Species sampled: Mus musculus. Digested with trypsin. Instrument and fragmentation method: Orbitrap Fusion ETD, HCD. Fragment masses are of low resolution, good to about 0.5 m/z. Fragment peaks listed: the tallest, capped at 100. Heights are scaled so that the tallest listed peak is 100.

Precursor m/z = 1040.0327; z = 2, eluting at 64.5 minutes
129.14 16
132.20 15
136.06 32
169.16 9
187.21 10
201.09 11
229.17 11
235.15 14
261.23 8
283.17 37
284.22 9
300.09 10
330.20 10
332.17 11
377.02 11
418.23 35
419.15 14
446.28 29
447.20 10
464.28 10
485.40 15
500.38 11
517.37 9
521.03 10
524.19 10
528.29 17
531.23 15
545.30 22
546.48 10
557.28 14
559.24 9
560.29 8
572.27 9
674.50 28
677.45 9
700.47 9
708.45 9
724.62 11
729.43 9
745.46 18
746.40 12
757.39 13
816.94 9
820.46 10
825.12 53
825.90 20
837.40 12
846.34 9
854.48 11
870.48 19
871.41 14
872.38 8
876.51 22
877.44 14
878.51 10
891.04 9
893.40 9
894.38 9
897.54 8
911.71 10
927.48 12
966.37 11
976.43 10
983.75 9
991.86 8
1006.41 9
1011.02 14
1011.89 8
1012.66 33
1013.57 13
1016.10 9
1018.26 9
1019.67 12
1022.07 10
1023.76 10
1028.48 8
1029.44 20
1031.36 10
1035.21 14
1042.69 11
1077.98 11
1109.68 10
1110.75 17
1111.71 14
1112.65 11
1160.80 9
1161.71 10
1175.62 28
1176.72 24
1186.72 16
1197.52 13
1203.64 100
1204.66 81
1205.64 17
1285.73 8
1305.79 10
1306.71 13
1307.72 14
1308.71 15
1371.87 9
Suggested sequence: (carb)-GRLDSGQLGLYPANYVEAI
Assignment confidence: 0.80
Other candidates: n/a
Neutral mass: 2078.051 Da
Annotation: 132.20 y1, 136.06 Y immonium, 229.17 a2, 332.17 y3, 485.40 b4, 572.27 b5, 708.45 y6, 729.43 a7, 757.39 b7, 825.12 b15^2+, 870.48 b8, 876.51 y8, 877.44 y8 iso1, 927.48 b9, 1031.36 p-H2O^2+, 1186.72 b11-NH3, 1203.64 b11, 1204.66 b11 iso1, 1371.87 b13